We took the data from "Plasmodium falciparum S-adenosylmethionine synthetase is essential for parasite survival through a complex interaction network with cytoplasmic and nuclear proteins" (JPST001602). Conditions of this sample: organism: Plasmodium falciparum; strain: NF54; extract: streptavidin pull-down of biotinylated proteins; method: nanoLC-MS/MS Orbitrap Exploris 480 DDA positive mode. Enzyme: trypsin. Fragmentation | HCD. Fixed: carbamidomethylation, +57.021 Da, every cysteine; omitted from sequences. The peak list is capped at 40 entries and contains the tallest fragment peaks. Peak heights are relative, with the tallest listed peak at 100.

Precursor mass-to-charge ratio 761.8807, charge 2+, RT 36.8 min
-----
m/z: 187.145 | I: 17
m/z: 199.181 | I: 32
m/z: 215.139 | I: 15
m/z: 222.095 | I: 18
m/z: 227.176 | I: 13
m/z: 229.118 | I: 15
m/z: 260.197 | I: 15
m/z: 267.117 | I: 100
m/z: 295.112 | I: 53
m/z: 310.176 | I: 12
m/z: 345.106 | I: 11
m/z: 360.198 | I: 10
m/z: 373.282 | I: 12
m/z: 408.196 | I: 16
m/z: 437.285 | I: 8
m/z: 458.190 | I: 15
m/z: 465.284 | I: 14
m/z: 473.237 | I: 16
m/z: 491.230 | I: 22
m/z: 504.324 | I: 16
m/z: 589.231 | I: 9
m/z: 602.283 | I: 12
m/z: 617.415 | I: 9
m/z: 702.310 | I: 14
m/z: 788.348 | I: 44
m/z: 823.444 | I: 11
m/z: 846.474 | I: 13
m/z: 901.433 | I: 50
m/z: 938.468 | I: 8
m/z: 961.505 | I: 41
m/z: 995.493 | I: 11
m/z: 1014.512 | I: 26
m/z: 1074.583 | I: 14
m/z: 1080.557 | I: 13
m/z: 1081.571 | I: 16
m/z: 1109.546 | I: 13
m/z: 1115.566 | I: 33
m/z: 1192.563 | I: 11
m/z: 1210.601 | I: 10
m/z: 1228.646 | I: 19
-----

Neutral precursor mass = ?
Evaluating 2 × (m/z − 1.00728) gives 1521.747 Da.

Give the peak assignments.
310.176 = y2 +YK; 473.237 = y3 +Y; 602.283 = y4 +E; 788.348 = y6 +GE; 901.433 = y7 +L; 1014.512 = y8 +I; 1115.566 = y9 +T; 1228.646 = y10 +L; 295.112 = b2 +MY; 408.196 = b3 +L; 491.230 = b4-H2O; 267.117 = a2; 187.145 = int LT-CO; 199.181 = int IL-CO; 215.139 = int LT; 227.176 = int IL

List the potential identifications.
MYLTILGEEYYK (confident)

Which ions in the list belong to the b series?
b2 and b3.

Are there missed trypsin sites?
None.

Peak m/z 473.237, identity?
Peak m/z 473.237 -> y3: the last 3 residues (YYK), charge 1+.

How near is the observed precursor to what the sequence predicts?
Calc. m/z 761.8785, error +2.8 ppm.